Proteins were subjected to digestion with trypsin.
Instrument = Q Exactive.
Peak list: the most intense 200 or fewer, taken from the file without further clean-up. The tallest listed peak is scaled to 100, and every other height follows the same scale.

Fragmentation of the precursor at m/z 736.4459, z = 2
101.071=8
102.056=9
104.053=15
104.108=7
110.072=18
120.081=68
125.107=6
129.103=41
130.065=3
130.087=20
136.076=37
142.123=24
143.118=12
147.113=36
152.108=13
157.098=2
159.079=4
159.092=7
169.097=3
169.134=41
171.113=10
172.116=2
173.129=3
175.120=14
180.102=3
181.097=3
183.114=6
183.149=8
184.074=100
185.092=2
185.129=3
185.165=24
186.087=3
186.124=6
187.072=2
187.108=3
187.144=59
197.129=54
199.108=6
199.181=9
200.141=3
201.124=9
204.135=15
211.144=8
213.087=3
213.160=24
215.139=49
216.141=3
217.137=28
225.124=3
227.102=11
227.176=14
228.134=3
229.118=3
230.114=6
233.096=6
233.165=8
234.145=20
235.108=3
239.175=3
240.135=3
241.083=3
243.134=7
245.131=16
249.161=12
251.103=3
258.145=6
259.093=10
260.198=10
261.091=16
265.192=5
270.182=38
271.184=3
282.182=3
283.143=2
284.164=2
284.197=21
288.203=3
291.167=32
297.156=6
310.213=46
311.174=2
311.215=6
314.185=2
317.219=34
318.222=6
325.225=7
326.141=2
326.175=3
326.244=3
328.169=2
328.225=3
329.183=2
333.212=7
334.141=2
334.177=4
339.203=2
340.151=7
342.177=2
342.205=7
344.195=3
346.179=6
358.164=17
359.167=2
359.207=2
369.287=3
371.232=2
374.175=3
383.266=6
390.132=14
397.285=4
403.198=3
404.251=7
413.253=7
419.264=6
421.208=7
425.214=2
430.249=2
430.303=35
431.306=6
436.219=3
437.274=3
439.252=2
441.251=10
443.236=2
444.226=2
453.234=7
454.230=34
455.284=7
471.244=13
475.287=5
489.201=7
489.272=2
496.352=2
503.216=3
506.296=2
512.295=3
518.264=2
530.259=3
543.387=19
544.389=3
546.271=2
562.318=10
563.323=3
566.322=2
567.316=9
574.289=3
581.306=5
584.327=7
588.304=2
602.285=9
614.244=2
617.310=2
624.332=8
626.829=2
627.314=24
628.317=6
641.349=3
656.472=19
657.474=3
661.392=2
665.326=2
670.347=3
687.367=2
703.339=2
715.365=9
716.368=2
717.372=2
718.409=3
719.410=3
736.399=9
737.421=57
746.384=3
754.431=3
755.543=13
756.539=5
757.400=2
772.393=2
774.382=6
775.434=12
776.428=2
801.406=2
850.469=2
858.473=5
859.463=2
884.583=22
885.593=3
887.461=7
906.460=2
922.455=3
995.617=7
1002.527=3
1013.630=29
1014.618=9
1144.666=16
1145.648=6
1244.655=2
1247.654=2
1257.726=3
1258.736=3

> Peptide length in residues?
The peptide is 13 residues long.

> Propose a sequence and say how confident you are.
LTLMEEVLLLGIK (99%)

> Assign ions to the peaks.
  147.113 y1
  260.198 y2
  317.219 y3
  430.303 y4
  543.387 y5
  656.472 y6
  755.543 y7
  884.583 y8
  1013.630 y9
  1144.666 y10
  215.139 b2
  328.225 b3
  588.304 b5
  129.103 y1-H2O
  130.087 y1-NH3
  995.617 y9-H2O
  197.129 b2-H2O
  310.213 b3-H2O
  441.251 b4-H2O
  187.144 a2
  284.197 int(LLG)
  326.244 int(VLL)
  328.169 int(TLM-H2O)
  340.151 int(EEV-H2O)
  342.205 int(EVL)
  346.179 int(TLM)
  358.164 int(EEV)
  374.175 int(LME)
  390.132 int(MEE)
  455.284 int(EVLL)
  471.244 int(EEVL)
  489.201 int(MEEV)
  503.216 int(LMEE)
  102.056 imm(E)
  104.053 imm(M)
  216.141 b2 M+1
  311.215 b3-H2O M+1
  318.222 y3 M+1
  359.167 int(EEV) M+1
  431.306 y4 M+1
  544.389 y5 M+1
  657.474 y6 M+1
  885.593 y8 M+1